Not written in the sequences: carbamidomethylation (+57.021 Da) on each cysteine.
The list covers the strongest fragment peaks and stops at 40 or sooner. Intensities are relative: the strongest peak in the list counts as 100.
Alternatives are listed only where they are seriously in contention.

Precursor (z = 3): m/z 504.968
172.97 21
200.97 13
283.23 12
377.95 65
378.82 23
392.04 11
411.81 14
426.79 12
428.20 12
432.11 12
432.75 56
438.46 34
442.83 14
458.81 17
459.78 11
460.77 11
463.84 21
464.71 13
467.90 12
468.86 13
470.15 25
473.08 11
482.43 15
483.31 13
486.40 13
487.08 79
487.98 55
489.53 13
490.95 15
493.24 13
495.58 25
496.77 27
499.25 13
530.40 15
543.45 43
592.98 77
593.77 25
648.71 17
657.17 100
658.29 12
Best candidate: SLQVALKDKNVAAR 90%
Mods: none
Formula: C65H117N21O20
Cleavages seen: 4 of 13
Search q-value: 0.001
Order not shown by the fragments: S1-L2, A5-K9, N10-R14
Fragment annotation: y5 at 530.40, y10²⁺ at 543.45, y11²⁺ at 592.98, y12²⁺ at 657.17, y12³⁺ at 438.46, b2 at 200.97, b4 or b8²⁺ at 428.20

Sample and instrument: The digestion used trypsin. MS used: LTQ Orbitrap Elite. Fragments were measured at unit resolution, so match them within 0.5 m/z.